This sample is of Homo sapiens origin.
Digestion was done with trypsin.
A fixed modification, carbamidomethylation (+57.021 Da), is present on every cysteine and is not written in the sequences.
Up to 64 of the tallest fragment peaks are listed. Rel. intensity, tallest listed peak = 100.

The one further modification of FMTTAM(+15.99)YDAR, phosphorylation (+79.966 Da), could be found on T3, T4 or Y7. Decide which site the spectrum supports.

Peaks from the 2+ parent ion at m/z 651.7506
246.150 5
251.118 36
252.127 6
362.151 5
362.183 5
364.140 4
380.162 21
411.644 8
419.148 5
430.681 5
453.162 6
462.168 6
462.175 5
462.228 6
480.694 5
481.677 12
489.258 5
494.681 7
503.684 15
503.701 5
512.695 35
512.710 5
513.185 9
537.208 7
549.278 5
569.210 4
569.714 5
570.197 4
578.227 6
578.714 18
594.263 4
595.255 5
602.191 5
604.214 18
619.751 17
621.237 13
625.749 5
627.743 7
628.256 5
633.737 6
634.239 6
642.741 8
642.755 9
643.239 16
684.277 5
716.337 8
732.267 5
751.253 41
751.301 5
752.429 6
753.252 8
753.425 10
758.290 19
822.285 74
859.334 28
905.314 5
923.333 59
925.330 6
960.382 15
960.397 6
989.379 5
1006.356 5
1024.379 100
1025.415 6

The site is Y7, that is, FMTTAM(+15.99)Y(+79.97)DAR. The assignment to Y7 agrees with y4 at 604.214, y5 at 751.253 and y6 at 822.285, while the assignment to T4 does not. Placement on Y7 fits y5 at 751.253, y6 at 822.285 and y7 at 923.333; placement on T3 does not.

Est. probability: 99%
Fragment assignments: 1024.38 is y8 | 822.29 is y6 | 923.33 is y7 | 751.25 is y5 | 251.12 is a2 | 512.70 is y8^2+ | 859.33 is y7-CH4SO | 380.16 is b3 | 758.29 is y6-CH4SO | 604.21 is y4 | 619.75 is parent-CH4SO^2+ | 643.24 is parent-NH3^2+ | 960.38 is y8-CH4SO | 503.68 is y8-H2O^2+ | 642.74 is parent-H2O^2+ | 411.64 is y6^2+ | 462.17 is y7^2+ | 453.16 is y7-H2O^2+ | 362.15 is b3-H2O | 1006.36 is y8-H2O | 480.69 is y8-CH4SO^2+ | 569.71 is y9-H2O^2+ iso1 | 905.31 is y7-H2O | 569.21 is y9-H2O^2+